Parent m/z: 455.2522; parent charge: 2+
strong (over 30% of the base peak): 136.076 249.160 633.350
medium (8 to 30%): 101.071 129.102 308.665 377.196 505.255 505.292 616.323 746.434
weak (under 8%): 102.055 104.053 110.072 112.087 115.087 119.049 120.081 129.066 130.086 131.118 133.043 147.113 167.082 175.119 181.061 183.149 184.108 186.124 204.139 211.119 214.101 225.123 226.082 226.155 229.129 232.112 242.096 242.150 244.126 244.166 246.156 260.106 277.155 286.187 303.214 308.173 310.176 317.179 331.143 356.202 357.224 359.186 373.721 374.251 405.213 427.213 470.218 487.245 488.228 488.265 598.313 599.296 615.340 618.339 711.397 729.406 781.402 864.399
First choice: YLQMARK, 0.99
Mods: none
Elemental formula: C40H68N12O10S
Explained intensity: 72%
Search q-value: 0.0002
Precursor neutral mass: 908.490 Da
Order not shown by the fragments: none
Explained peaks: 101.071 = Imm-Q | 104.053 = Imm-M | 112.087 = Imm-R-NH3 | 129.102 = y1-H2O | 130.086 = y1-NH3 | 136.076 = Imm-Y | 147.113 = y1 | 232.112 = QM-CO internal | 242.150 = LQ internal | 249.160 = a2 | 260.106 = QM internal | 277.155 = b2 | 286.187 = y2-NH3 | 303.214 = y2 | 308.665 = y5-NH3++ | 317.179 = y5++ | 331.143 = QMA internal | 357.224 = y3-NH3 | 359.186 = MAR internal | 373.721 = y6++ | 374.251 = y3 | 405.213 = b3 | 487.245 = QMAR internal | 488.265 = y4-NH3 | 505.292 = y4 | 616.323 = y5-NH3 | 633.350 = y5 | 729.406 = y6-NH3 | 746.434 = y6

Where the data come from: Derived from Mus musculus. Conditions of this sample: fraction: SAX fraction pH 11. Digest: trypsin. MS2 fragmentation method: HCD.